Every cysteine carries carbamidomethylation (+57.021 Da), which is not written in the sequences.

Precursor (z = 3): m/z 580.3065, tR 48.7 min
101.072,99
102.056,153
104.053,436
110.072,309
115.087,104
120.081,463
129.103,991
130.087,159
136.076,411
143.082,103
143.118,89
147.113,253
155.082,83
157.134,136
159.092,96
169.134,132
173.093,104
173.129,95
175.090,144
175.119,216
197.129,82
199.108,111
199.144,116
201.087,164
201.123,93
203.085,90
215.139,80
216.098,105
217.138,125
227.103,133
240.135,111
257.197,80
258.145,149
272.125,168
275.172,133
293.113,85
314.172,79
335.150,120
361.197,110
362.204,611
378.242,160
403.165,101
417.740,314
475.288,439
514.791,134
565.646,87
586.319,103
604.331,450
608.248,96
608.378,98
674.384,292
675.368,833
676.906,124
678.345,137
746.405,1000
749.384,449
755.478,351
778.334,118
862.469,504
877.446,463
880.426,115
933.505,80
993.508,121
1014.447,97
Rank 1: KKYEEALMAAEISQK (firm, 99%)
Modified residues: none; Molecular formula: C76H127N19O25S; Error: +0.3 ppm; Cleavages seen: 11 of 14; Species: Homo sapiens
Labelled peaks: 101.072 -> immonium Q; 102.056 -> immonium E; 104.053 -> immonium M; 115.087 -> internal AA-CO; 129.103 -> b2++; 130.087 -> y1-NH3+; 136.076 -> immonium Y; 143.082 -> internal AA; 147.113 -> y1+; 173.093 -> y3-NH3++; 173.129 -> internal IS-CO; 175.090 -> internal MA-CO; 201.087 -> internal EA; 201.123 -> internal IS; 203.085 -> internal MA; 216.098 -> internal SQ; 257.197 -> b2+; 258.145 -> y2-NH3+; 272.125 -> internal AAE; 275.172 -> y2+; 293.113 -> internal YE; 314.172 -> internal EAL; 362.204 -> y3+; 403.165 -> internal MAAE; 475.288 -> y4+; 586.319 -> y5-H2O+; 604.331 -> y5+; 675.368 -> y6+; 678.345 -> b5+; 746.405 -> y7+; 749.384 -> b6+; 862.469 -> b7+; 877.446 -> y8+; 993.508 -> b8+

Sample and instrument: The material is from Homo sapiens. The sample: material: bladder tissue; method: LC-MS/MS, Q Exactive HF. Cleavage enzyme: trypsin. For these spectra the fragmentation method was HCD.